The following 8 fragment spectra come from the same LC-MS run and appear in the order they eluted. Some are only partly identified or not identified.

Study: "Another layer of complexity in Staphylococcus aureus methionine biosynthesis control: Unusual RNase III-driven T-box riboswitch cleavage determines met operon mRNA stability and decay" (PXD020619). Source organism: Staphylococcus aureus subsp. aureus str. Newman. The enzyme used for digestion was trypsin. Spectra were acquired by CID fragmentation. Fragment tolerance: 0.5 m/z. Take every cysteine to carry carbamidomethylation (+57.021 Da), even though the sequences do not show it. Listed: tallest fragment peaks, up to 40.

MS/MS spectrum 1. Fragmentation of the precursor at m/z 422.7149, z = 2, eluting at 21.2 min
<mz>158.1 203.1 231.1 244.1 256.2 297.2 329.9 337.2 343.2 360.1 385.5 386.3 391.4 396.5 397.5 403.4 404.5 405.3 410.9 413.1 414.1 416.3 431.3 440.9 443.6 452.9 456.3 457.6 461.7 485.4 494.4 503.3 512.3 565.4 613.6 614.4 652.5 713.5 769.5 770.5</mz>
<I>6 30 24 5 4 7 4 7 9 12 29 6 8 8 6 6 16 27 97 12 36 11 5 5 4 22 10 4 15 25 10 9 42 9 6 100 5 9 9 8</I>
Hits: {"MVEAGATR[+10.0083]": 0.99}
Theoretical neutral mass: 843.4148 Da
Explained peaks:
203.1 a2
231.1 b2
360.1 b3
431.3 b4
485.4 y5
614.4 y6
713.5 y7

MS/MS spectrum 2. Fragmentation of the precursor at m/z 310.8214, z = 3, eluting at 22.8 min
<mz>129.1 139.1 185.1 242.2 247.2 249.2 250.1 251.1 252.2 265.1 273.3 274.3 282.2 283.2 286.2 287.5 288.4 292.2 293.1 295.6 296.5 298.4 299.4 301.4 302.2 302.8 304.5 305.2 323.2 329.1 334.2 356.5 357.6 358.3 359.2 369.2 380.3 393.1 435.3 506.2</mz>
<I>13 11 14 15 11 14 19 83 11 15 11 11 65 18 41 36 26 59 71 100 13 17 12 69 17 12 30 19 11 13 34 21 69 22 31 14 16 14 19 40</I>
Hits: {"DR[+10.0083]YEAMK[+8.0142]": 0.75}
Explained peaks:
282.2 b2
286.2 y2
323.2 b5 2+

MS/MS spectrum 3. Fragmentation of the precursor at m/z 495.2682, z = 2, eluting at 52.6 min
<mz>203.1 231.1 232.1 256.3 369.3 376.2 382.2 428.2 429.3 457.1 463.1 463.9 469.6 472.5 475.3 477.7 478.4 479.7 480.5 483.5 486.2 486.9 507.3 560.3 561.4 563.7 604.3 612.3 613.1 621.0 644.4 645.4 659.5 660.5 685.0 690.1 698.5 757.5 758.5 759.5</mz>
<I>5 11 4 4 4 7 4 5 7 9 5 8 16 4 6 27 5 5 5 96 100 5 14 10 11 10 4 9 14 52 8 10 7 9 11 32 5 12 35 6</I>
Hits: unassigned

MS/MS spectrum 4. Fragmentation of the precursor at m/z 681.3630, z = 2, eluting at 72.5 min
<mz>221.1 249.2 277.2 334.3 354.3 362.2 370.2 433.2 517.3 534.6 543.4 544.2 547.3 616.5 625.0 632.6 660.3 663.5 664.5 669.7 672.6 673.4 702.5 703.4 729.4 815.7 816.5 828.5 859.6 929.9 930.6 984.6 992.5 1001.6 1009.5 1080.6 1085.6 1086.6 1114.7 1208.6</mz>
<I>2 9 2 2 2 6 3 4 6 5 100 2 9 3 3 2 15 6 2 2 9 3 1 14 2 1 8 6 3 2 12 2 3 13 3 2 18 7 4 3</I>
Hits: {"IYPEQTFISQK[+8.0142]": 0.35}
Explained peaks:
249.2 a2
277.2 b2
370.2 y3
543.4 y9 2+
625.0 y10 2+
672.6 prec-H2O 2+
859.6 y7
992.5 b8
1085.6 y9
1086.6 y9 iso1

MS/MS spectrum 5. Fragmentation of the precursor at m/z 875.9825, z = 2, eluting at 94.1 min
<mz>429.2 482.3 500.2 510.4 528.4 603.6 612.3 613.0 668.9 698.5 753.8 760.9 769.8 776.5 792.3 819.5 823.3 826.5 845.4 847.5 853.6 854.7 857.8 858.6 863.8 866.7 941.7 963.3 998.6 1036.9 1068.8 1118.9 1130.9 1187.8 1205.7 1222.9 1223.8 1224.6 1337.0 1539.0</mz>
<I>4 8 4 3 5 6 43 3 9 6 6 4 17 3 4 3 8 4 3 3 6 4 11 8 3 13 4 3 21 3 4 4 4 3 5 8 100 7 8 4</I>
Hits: unidentified

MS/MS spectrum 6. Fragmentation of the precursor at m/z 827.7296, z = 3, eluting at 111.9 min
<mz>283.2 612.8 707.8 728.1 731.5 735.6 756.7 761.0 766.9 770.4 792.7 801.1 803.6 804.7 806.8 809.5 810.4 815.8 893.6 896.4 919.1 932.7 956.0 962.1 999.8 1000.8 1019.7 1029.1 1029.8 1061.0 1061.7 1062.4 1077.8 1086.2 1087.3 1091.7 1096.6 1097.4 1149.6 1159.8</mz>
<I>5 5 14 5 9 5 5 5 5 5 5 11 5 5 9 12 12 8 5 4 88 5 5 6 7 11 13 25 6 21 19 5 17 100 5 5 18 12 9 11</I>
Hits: {"YFNGYPLIEEEDIYSQDHLK[+8.0142]": 0.90}
Theoretical neutral mass: 2480.1627 Da
From protein: Uncharacterized protein (NWMN_0947, A0A0H3K7Y9)
Explained peaks:
283.2 a2
792.7 b13 2+
919.1 y15 2+
1000.8 y16 2+
1029.1 y17 2+
1086.2 y18 2+
1159.8 y19 2+

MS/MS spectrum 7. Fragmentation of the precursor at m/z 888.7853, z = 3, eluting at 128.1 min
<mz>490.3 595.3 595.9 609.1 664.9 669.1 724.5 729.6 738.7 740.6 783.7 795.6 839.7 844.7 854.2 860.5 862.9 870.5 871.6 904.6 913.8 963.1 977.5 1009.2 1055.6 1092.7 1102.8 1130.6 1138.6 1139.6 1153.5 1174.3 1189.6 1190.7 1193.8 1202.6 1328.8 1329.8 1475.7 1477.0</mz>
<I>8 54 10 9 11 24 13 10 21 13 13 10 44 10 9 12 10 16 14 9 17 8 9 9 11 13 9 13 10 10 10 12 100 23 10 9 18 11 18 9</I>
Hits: {"VVYK[+8.0142]EIVSEGTDFPDFDAALAAYK[+8.0142]": 0.90}
Theoretical neutral mass: 2663.3341 Da
From protein: Thiol peroxidase (tpx, P66954)
Explained peaks:
595.3 y11 2+
664.9 b12 2+
669.1 y12 2+
729.6 b13-H2O 2+
738.7 b13 2+
740.6 b6
839.7 b7
844.7 b15 2+
904.6 y17-H2O 2+
913.8 y17 2+
963.1 y18 2+
977.5 y9
1055.6 b9
1092.7 y10
1138.6 b21 2+
1174.3 b22 2+
1189.6 y11
1190.7 y11 iso1
1328.8 b12
1329.8 b12 iso1
1475.7 b13

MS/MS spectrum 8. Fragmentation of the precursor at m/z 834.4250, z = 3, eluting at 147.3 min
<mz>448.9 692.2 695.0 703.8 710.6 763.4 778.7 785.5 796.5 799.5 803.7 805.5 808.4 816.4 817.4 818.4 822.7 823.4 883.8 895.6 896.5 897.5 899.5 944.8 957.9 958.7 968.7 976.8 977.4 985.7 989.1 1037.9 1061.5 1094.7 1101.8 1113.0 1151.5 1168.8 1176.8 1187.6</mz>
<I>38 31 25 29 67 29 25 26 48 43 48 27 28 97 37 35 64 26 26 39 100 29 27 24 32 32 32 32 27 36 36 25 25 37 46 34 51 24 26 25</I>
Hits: {"SIIEESLIDIMFDVPSNENVTK[+8.0142]": 0.45}
Explained peaks:
448.9 y8 2+
695.0 y12 2+
799.5 y7
803.7 b14 2+
895.6 b16 2+
896.5 y8
897.5 y8 iso1
977.4 y9-H2O
1094.7 y19 2+
1151.5 y20 2+